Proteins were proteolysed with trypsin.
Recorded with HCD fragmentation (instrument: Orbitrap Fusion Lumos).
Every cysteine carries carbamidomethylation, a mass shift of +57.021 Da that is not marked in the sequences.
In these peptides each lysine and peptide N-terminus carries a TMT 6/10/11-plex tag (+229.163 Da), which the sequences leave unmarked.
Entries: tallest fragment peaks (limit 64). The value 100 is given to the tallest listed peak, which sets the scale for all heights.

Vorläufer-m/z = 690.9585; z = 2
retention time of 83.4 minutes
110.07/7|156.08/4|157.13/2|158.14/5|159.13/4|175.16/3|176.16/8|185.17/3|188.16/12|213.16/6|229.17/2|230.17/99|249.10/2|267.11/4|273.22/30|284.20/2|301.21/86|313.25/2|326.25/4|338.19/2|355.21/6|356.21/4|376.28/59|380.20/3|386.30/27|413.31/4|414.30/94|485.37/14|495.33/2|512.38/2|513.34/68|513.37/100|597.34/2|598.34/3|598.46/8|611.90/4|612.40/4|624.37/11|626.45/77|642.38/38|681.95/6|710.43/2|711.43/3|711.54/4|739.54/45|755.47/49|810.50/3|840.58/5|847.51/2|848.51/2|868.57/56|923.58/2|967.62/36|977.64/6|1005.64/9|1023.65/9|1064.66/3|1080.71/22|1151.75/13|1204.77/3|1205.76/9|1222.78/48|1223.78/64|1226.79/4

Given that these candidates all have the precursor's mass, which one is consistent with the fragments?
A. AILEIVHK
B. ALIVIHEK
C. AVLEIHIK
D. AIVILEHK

Answer D: AIVILEHK. How many b and y ions does each candidate match? 9 for A, 10 for B, 5 for C and 12 for D.

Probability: 0.99
Peak assignments: 110.07 (imm(H)); 185.17 (internal-IV-28); 213.16 (internal-IV); 230.17 (whole tag); 249.10 (internal-EH-18); 267.11 (internal-EH); 273.22 (a_1); 301.21 (b_1); 326.25 (internal-IVI); 376.28 (y_1); 380.20 (internal-LEH); 386.30 (a_2); 414.30 (b_2); 485.37 (a_3); 495.33 (y_2-18); 513.34 (y_2); 513.37 (b_3); 598.46 (a_4); 624.37 (y_3-18); 626.45 (b_4); 642.38 (y_3); 681.95 (prec-18(2+)); 711.54 (a_5); 739.54 (b_5); 755.47 (y_4); 967.62 (y_6); 977.64 (a_7); 1005.64 (b_7); 1080.71 (y_7)